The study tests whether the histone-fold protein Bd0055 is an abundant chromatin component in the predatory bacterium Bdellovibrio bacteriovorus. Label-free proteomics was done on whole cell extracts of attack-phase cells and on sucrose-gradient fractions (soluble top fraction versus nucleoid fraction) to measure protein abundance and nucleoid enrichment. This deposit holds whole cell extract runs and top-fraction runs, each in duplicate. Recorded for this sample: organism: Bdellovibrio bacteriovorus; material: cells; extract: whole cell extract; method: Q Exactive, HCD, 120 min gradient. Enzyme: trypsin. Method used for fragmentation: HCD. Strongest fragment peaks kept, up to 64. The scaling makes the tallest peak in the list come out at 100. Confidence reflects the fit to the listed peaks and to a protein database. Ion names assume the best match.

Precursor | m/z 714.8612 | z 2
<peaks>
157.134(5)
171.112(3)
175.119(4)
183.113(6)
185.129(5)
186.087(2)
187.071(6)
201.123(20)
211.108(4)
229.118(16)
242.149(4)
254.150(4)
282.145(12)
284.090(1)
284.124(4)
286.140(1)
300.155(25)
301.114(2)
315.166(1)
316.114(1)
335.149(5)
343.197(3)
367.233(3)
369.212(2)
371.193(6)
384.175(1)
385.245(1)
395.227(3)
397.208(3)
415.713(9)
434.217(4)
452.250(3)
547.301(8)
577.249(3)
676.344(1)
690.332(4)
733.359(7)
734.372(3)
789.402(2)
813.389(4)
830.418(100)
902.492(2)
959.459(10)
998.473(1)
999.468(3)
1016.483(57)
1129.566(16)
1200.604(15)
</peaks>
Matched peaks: 175.119 [y1] | 335.149 [y2] | 434.217 [y3] | 547.301 [y4] | 676.344 [y5] | 733.359 [y6] | 830.418 [y7] | 415.713 [y7++] | 959.459 [y8] | 1016.483 [y9] | 1129.566 [y10] | 1200.604 [y11] | 229.118 [b2] | 300.155 [b3] | 813.389 [y7-NH3] | 998.473 [y9-H2O] | 211.108 [b2-H2O] | 282.145 [b3-H2O] | 395.227 [b4-H2O] | 452.250 [b5-H2O] | 201.123 [a2] | 157.134 [internal AL-CO] | 171.112 [internal VA] | 185.129 [internal AL] | 187.071 [internal GE] | 242.149 [internal ALG] | 284.124 [internal GEP] | 371.193 [internal ALGE] | 397.208 [internal LGEP]
Candidate sequences:
1) EVALGEPGELVC(cam)R, firm, 99%
Modifications: carbamidomethylation on C12
Theoretical neutral mass: 1427.7079 Da
Explained intensity: 88%
Backbone bonds with an ion: 11 of 12
Observed mass: 1427.708 Da